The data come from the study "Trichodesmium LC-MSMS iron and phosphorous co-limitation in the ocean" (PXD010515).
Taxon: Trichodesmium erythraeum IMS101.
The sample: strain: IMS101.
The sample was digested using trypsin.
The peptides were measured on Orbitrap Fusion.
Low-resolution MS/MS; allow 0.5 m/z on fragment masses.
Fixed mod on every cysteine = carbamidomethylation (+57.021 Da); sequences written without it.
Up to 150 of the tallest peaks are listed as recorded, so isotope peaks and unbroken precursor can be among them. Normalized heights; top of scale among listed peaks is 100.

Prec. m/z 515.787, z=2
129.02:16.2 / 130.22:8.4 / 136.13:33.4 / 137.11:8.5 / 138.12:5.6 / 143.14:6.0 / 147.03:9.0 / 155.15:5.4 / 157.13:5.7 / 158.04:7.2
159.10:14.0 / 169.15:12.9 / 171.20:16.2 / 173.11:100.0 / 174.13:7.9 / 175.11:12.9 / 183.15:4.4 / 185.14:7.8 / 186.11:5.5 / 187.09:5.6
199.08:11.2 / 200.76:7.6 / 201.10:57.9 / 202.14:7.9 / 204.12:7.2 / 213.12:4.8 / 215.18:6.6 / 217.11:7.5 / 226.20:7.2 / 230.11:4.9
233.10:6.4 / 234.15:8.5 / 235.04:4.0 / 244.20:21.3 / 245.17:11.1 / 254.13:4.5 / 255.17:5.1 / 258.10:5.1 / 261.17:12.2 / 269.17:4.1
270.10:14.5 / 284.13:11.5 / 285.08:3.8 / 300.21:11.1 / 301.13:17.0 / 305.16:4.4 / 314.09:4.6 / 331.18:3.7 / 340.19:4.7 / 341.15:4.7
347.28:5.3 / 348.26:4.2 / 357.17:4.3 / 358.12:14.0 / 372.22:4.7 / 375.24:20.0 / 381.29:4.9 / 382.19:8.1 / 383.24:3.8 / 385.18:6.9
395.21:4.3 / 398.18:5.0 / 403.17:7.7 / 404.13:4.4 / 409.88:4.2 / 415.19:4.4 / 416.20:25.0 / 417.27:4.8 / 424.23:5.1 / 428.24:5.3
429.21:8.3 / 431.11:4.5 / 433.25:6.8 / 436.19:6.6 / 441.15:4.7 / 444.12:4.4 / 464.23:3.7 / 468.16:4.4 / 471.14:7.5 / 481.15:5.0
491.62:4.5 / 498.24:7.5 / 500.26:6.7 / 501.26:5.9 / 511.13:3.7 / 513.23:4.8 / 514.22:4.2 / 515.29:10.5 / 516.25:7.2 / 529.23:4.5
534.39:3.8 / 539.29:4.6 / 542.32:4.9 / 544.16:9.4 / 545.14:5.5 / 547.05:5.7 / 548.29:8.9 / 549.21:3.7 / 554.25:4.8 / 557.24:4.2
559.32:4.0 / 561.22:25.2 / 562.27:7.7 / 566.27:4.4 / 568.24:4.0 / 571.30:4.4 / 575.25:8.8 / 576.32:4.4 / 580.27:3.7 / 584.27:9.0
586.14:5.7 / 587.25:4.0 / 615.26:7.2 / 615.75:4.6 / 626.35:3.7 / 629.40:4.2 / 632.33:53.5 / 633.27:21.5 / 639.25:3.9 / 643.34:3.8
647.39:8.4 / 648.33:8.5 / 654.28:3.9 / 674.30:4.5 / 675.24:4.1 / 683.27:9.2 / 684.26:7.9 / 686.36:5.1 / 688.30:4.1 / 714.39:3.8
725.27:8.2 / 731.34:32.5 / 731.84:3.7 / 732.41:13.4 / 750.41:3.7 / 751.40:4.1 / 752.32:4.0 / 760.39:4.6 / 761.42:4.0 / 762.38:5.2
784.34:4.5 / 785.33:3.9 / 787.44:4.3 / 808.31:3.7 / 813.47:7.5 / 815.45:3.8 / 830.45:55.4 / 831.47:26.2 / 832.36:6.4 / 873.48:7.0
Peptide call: TVVVAWNGGK 0.99
Formula: C47H75N13O13 | Backbone bonds with an ion: 8 of 9 | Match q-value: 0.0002 | Protein match: Lysozyme (Tery_4180, Q10X39) | Location: 100-109 | Residues the ladder does not order: T1-V2
Ion assignments: 129.02: y1-H2O, 147.03: y1, 159.10: imm(W), 173.11: a2, 183.15: b2-H2O, 201.10: b2, 204.12: y2, 261.17: y3, 300.21: b3, 375.24: y4, 381.29: b4-H2O, 561.22: y5, 562.27: y5 M+1, 632.33: y6, 633.27: y6 M+1, 731.34: y7, 830.45: y8, 831.47: y8 M+1